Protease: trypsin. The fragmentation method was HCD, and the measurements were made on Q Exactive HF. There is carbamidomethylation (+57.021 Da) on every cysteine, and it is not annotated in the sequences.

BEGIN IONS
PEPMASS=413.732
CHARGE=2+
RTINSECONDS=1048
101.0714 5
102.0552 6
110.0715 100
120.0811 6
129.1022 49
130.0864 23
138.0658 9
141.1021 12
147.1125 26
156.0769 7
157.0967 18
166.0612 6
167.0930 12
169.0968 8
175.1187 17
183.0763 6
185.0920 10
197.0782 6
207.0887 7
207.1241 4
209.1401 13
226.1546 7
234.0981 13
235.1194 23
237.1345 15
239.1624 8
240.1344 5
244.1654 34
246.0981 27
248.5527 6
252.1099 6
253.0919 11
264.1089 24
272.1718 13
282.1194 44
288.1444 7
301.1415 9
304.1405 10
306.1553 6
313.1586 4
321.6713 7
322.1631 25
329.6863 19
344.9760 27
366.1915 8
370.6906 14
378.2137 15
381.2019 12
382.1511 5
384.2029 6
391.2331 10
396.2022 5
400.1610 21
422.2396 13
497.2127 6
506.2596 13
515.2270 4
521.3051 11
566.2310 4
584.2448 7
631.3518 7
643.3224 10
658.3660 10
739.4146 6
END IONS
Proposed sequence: APHVFQK 95%
Mods: none; Elemental formula: C39H59N11O9; Monoisotopic mass: 825.4497 Da; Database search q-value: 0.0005; Measured neutral mass: 825.449 Da; Cleavage: one end was not made by the enzyme; Order not fixed by the main ion series: F5-Q6
Matched peaks: y1 = 147.1125 | y3 = 422.2396 | y4 = 521.3051 | y5 = 658.3660 | y5^2 = 329.6863 | y6^2 = 378.2137 | b2 = 169.0968 | b3 = 306.1553 | y1-H2O = 129.1022 | y1-NH3 = 130.0864 | b3-H2O = 288.1444 | a2 = 141.1021 | int(HVF) = 384.2029 | imm. Q = 101.0714 | imm. H = 110.0715 | imm. F = 120.0811